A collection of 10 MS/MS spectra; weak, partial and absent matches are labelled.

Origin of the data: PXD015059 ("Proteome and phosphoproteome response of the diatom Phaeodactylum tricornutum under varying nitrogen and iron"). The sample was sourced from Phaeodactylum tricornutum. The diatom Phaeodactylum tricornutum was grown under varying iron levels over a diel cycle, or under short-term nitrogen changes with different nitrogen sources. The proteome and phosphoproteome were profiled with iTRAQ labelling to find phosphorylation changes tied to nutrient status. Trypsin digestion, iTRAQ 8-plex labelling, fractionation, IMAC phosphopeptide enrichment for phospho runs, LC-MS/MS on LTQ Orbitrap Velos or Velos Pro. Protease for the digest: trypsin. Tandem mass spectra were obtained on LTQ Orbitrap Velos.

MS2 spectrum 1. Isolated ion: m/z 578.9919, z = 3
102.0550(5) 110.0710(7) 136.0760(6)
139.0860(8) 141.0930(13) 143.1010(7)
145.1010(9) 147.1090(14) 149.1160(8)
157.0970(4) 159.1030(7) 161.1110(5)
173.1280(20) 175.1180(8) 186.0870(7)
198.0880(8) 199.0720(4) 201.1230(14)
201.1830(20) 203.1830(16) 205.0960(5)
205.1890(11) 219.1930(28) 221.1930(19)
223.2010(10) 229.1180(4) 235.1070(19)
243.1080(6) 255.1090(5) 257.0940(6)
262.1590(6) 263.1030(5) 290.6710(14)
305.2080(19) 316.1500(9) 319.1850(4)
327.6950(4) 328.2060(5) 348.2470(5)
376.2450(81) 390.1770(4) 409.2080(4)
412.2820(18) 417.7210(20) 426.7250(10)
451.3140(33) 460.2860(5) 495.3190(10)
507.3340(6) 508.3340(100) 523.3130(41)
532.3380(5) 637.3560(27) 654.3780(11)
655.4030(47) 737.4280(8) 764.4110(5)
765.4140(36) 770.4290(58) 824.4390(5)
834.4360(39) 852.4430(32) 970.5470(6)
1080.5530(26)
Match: (itraq8)-AFGGQSLDFGK(itraq8)
Certainty: 0.99
PTMs: an iTRAQ 8-plex tag on the N-terminus and an iTRAQ 8-plex tag on K11 | Theoretical neutral mass: 1733.9562 Da | Explained intensity: 62%
Assigned peaks:
508.3340 → y2
376.2450 → b1
770.4290 → y4
655.4030 → y3
523.3130 → b2
834.4360 → b6-H2O
765.4140 → b5
451.3140 → y1
852.4430 → b6
637.3560 → b4
1080.5530 → b8
173.1280 → SL-CO internal
305.2080 → intact tag
201.1230 → SL internal
495.3190 → a2
316.1500 → SLD internal
186.0870 → GQ internal
970.5470 → y6
243.1080 → GGQ internal
205.0960 → FG internal
328.2060 → y3++
229.1180 → LD internal
390.1770 → FGGQ internal

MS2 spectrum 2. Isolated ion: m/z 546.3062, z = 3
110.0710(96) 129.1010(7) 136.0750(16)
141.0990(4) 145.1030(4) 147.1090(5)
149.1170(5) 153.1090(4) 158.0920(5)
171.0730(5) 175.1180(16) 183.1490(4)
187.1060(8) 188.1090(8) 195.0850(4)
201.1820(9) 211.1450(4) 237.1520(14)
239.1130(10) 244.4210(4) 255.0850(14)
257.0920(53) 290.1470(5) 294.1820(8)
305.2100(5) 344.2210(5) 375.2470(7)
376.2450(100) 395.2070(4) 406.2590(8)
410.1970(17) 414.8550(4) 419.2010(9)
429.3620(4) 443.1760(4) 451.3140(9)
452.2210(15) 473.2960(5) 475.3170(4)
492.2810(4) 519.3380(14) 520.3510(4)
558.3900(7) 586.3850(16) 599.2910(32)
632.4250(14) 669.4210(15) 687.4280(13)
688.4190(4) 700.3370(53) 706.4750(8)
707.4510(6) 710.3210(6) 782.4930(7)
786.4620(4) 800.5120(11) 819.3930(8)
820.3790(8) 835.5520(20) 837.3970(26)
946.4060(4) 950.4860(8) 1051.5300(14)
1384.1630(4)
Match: (itraq8)-APITLHTFGYGR
Certainty: 0.99
PTMs: an iTRAQ 8-plex tag on the N-terminus | Theoretical neutral mass: 1635.9040 Da | Explained intensity: 64%
Assigned peaks:
376.2450 → b1
110.0710 → imm(H)
700.3370 → y6
599.2910 → y5
837.3970 → y7
410.1970 → y7-H2O++
136.0750 → imm(Y)
175.1180 → y1
586.3850 → b3
669.4210 → b4-H2O
452.2210 → y4
1051.5300 → y9
687.4280 → b4
800.5120 → b5
239.1130 → HT internal
419.2010 → y7++
950.4860 → y8
819.3930 → y7-H2O
820.3790 → y7-NH3
558.3900 → a3
782.4930 → b5-H2O
473.2960 → b2
305.2100 → intact tag
158.0920 → y1-NH3
183.1490 → PI-CO internal
211.1450 → PI internal
395.2070 → y3

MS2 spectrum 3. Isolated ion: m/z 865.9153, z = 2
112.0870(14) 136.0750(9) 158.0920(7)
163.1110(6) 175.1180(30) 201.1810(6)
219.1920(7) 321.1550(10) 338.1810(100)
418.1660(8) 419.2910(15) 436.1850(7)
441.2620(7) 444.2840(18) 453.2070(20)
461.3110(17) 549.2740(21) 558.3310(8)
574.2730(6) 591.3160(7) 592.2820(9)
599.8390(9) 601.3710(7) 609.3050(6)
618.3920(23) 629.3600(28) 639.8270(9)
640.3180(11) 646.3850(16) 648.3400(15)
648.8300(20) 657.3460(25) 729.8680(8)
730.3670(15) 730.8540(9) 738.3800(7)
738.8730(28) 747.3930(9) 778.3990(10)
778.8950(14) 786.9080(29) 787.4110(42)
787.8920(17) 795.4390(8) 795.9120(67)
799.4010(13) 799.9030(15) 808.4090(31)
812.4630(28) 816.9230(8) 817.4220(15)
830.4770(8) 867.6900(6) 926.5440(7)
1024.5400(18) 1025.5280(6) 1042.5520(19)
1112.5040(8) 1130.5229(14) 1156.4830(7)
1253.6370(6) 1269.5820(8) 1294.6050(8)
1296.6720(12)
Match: (itraq8)-RGGAPS(ph)PDRDYR
Certainty: 0.99
PTMs: an iTRAQ 8-plex tag on the N-terminus and phosphorylation on S6 | Theoretical neutral mass: 1729.8204 Da | Explained intensity: 40%
Assigned peaks:
338.1810 → y2
175.1180 → y1
629.3600 → b4-NH3
812.4630 → b6-H3PO4
618.3920 → a4
453.2070 → y3
1024.5400 → b8-H3PO4
461.3110 → b1
646.3850 → b4
817.4220 → p-H3PO4++ isotope
648.3400 → b10-H3PO4++
112.0870 → imm(R-NH3)
321.1550 → y2-NH3
136.0750 → imm(Y)
592.2820 → y4-NH3
729.8680 → b11-H3PO4++
558.3310 → b3-NH3
816.9230 → p-H3PO4++
436.1850 → y3-NH3
158.0920 → y1-NH3
1156.4830 → y9
609.3050 → y4

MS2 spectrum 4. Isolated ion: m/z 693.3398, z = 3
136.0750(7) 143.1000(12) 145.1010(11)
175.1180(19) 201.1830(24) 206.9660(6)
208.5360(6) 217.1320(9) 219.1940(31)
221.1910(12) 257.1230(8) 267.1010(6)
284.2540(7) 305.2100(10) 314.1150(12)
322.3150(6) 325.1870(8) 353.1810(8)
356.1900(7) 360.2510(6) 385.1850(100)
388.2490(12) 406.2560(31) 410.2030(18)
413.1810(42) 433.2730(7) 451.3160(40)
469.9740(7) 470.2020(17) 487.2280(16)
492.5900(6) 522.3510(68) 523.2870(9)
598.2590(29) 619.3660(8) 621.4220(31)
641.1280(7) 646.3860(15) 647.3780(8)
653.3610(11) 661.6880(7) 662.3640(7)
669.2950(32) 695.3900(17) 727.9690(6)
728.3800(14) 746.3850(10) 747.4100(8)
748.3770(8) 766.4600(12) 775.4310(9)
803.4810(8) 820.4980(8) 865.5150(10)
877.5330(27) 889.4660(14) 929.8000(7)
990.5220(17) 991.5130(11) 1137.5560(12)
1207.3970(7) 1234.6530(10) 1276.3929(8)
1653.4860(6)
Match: (itraq8)-TPSSS(ph)PFTNEGLSTIR
Certainty: 0.55
Close rivals: (itraq8)-TPSS(ph)SPFTNEGLSTIR, 0.15; (itraq8)-TPS(ph)SSPFTNEGLSTIR, 0.15
The doubt is over which residue is modified.
Assigned peaks (top candidate):
406.2560 → b1
175.1180 → y1
990.5220 → y9
646.3860 → y6
889.4660 → y8
746.3850 → b5-H3PO4
305.2100 → intact tag
1234.6530 → y11
775.4310 → y7

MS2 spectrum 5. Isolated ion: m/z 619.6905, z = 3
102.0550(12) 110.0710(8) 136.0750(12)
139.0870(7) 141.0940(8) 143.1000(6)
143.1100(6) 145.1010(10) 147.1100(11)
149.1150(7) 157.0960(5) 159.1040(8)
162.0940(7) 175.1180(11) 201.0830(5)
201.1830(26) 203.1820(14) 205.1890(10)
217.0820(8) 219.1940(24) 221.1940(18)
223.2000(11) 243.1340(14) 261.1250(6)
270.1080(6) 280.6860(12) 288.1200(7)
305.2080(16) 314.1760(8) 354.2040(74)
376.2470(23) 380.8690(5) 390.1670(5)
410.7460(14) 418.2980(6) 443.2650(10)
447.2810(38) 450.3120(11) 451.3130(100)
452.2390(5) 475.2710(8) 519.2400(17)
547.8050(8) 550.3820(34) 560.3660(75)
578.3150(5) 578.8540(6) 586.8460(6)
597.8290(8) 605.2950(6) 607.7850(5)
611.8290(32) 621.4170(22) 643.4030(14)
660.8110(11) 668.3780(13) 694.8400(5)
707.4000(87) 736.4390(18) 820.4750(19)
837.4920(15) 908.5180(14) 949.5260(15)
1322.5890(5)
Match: (itraq8)-AALM(ox)LEATDAVK(itraq8)
Certainty: 0.99
PTMs: an iTRAQ 8-plex tag on the N-terminus, oxidation on M4 and an iTRAQ 8-plex tag on K12 | Theoretical neutral mass: 1856.0539 Da | Explained intensity: 50%
Assigned peaks:
451.3130 → y1
707.4000 → b4
560.3660 → b3
447.2810 → b2
550.3820 → y2
376.2470 → b1
621.4170 → y3
820.4750 → b5
736.4390 → y4
305.2080 → intact tag
949.5260 → b6
837.4920 → y5
643.4030 → b4-CH4SO
908.5180 → y6
102.0550 → imm(E)
217.0820 → TD internal
261.1250 → LM(ox) internal
201.0830 → EA internal
390.1670 → M(ox)LE internal

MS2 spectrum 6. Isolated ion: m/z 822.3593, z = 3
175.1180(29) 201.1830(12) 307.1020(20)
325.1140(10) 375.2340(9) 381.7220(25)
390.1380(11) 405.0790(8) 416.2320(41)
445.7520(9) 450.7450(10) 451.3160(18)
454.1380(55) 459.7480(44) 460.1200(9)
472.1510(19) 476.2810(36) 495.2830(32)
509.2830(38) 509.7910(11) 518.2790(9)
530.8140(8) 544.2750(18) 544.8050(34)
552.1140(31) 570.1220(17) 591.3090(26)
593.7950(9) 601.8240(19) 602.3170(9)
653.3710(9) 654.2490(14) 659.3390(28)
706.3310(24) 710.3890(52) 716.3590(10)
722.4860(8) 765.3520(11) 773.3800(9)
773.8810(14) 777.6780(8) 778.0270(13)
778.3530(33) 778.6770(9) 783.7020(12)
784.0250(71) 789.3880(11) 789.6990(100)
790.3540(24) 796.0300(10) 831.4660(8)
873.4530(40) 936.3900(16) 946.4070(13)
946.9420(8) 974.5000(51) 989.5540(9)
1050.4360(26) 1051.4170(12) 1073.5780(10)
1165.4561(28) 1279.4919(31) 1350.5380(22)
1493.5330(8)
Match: (itraq8)-TRAES(ph)SVANDNDDDDTTVR
Certainty: 0.90
Close rivals: (itraq8)-TRAESS(ph)VANDNDDDDTTVR, 0.10
The doubt is over which residue is modified.
PTMs: an iTRAQ 8-plex tag on the N-terminus and phosphorylation on S5 | Theoretical neutral mass: 2464.0658 Da | Explained intensity: 47%
Assigned peaks (top candidate):
789.6990 → p-H3PO4+++
459.7480 → b6-H3PO4++
416.2320 → b5-H3PO4++
509.2830 → b7-H3PO4++
476.2810 → y4
544.8050 → b8-H3PO4++
1279.4919 → y11
175.1180 → y1
1165.4561 → y10
659.3390 → b10-H3PO4++
591.3090 → y5
1050.4360 → y9
381.7220 → b4++
706.3310 → y6
1350.5380 → y12
601.8240 → b9-H3PO4++
936.3900 → y8
773.8810 → b12-H3PO4++
946.4070 → b15-H3PO4++
765.3520 → b11++
716.3590 → b11-H3PO4++
593.7950 → b8++
375.2340 → y3
831.4660 → b5-H3PO4

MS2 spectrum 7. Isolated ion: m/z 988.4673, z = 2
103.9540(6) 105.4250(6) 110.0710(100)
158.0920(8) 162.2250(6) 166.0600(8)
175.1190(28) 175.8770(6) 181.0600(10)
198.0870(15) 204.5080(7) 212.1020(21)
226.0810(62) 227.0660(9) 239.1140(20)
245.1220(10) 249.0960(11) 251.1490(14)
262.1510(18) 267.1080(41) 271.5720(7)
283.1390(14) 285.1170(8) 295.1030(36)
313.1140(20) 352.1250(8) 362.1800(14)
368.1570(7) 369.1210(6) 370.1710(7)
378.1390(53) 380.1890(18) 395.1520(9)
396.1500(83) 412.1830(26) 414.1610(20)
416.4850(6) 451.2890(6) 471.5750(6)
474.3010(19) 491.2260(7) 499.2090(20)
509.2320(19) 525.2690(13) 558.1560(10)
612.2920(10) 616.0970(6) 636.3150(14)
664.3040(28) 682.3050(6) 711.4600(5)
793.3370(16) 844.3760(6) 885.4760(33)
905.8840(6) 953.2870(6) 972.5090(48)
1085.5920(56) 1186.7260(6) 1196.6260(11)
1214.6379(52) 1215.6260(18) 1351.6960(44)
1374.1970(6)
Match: (ac)-S(ph)NSTLHEISPNAEIVSR
Certainty: 0.45
Close rivals: (ac)-SNS(ph)TLHEISPNAEIVSR, 0.30; (ac)-SNST(ph)LHEISPNAEIVSR, 0.15
The doubt is over which residue is modified.
Assigned peaks (top candidate):
110.0710 → imm(H)
226.0810 → b2-H3PO4
1085.5920 → y10
1214.6379 → y11
972.5090 → y9
1351.6960 → y12
267.1080 → HE internal
885.4760 → y8
175.1190 → y1
664.3040 → b6-H3PO4
412.1830 → PNAE internal
212.1020 → PN internal
414.1610 → b4-H3PO4
313.1140 → b3-H3PO4
239.1140 → HE-CO internal
474.3010 → y4
262.1510 → y2
251.1490 → LH internal
283.1390 → PNA internal
525.2690 → PNAEI internal
249.0960 → HE-H2O internal
1196.6260 → y11-H2O
245.1220 → y2-NH3
158.0920 → y1-NH3
370.1710 → SPNA internal

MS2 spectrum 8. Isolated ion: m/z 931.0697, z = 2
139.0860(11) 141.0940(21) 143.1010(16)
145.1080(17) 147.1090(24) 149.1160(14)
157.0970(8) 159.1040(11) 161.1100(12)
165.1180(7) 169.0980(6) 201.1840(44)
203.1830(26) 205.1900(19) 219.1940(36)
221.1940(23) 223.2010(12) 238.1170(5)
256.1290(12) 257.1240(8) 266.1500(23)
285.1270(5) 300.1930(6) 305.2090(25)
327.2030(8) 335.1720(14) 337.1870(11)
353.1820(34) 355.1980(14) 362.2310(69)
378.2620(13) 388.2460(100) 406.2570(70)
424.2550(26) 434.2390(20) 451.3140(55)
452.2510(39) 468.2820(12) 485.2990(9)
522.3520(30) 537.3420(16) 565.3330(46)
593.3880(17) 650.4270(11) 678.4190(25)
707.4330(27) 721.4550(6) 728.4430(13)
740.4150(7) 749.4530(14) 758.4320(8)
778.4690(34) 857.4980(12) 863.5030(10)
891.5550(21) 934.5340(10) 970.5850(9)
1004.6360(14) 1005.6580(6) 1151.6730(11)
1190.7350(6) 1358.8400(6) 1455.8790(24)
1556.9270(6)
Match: (itraq8)-TPPASVLLANAAK(itraq8)
Certainty: 0.99
PTMs: an iTRAQ 8-plex tag on the N-terminus and an iTRAQ 8-plex tag on K13 | Theoretical neutral mass: 1860.1294 Da | Explained intensity: 47%
Assigned peaks:
406.2570 → b1
451.3140 → y1
565.3330 → PPASVL internal
452.2510 → PPASV internal
778.4690 → y5
353.1820 → PPAS internal
522.3520 → y2
707.4330 → y4
305.2090 → intact tag
1455.8790 → y12
266.1500 → PPA internal
891.5550 → y6
593.3880 → y3
1004.6360 → y7
355.1980 → PASV internal
728.4430 → y12++
378.2620 → a1
857.4980 → b6
468.2820 → PASVL internal
256.1290 → PAS internal
970.5850 → b7
485.2990 → b2-H2O
758.4320 → b5
257.1240 → ANA internal
740.4150 → b5-H2O
300.1930 → SVL internal
1358.8400 → y11
1190.7350 → y9
238.1170 → PAS-H2O internal

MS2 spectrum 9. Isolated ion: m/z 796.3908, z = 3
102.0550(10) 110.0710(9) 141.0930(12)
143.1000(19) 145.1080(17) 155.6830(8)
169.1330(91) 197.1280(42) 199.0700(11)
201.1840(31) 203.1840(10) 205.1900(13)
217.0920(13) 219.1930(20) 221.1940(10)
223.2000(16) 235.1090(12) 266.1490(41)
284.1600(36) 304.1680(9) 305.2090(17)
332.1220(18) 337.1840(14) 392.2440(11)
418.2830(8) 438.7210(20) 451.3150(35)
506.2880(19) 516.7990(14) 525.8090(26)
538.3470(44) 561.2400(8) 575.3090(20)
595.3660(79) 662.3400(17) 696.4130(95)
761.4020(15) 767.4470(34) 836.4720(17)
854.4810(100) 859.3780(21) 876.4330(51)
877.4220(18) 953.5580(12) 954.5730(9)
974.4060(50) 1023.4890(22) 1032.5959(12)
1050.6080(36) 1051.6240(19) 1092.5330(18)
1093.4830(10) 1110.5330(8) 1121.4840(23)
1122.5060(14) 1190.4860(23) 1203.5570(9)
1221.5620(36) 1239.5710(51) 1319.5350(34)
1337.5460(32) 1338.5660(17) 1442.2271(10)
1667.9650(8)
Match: (itraq8)-SNS(ph)SVDFSEPVSATGSK(itraq8)
Certainty: 0.85
Close rivals: (itraq8)-SNSS(ph)VDFSEPVSATGSK(itraq8), 0.15
The doubt is over which residue is modified.
PTMs: an iTRAQ 8-plex tag on the N-terminus, phosphorylation on S3 and an iTRAQ 8-plex tag on K17 | Theoretical neutral mass: 2386.1515 Da | Explained intensity: 72%
Assigned peaks (top candidate):
854.4810 → y6
696.4130 → y4
169.1330 → PV-CO internal
595.3660 → y3
876.4330 → b6-H3PO4
1239.5710 → b9-H3PO4
974.4060 → b6
538.3470 → y2
197.1280 → PV internal
266.1490 → PVS-H2O internal
1050.6080 → y8
284.1600 → PVS internal
451.3150 → y1
1319.5350 → b9-H2O
767.4470 → y5
1337.5460 → b9
525.8090 → y8++
1121.4840 → b7
1190.4860 → b8-H2O
1023.4890 → b7-H3PO4
859.3780 → b5
575.3090 → b3-H3PO4
506.2880 → b2
305.2090 → intact tag
662.3400 → b4-H3PO4
836.4720 → y6-H2O
761.4020 → b5-H3PO4
516.7990 → y8-H2O++
953.5580 → y7
1032.5959 → y8-H2O
392.2440 → b1
1093.4830 → a7
102.0550 → imm(E)
1110.5330 → b8-H3PO4

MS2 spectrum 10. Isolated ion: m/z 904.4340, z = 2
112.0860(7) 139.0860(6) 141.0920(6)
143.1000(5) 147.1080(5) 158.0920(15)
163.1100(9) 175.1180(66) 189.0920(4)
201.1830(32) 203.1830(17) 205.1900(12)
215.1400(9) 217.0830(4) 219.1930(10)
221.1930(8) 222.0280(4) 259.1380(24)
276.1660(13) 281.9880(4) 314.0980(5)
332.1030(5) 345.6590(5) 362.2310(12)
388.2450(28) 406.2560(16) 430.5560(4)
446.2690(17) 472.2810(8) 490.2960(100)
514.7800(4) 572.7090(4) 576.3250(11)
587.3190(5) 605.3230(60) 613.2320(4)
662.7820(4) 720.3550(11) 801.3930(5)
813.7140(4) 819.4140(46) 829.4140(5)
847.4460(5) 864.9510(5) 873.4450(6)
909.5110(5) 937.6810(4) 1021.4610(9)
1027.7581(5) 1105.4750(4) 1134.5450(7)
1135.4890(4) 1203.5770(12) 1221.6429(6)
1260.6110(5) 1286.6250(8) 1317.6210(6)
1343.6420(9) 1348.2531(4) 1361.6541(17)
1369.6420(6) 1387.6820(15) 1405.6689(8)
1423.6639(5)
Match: (itraq8)-TTS(ph)LSDVDDTLTR
Certainty: 0.85
Close rivals: (itraq8)-TT(ph)SLSDVDDTLTR, 0.10
The doubt is over which residue is modified.
PTMs: an iTRAQ 8-plex tag on the N-terminus and phosphorylation on S3 | Theoretical neutral mass: 1806.8555 Da | Explained intensity: 55%
Assigned peaks (top candidate):
490.2960 → y4
175.1180 → y1
605.3230 → y5
819.4140 → y7
259.1380 → y2-NH3
406.2560 → b1
158.0920 → y1-NH3
276.1660 → y2
1203.5770 → y11-H3PO4
576.3250 → b3-H3PO4
720.3550 → y6
215.1400 → TL internal
1021.4610 → y9
472.2810 → y4-H2O
112.0860 → imm(R-NH3)
1134.5450 → y10
801.3930 → y7-H2O
587.3190 → y5-H2O
217.0830 → DT internal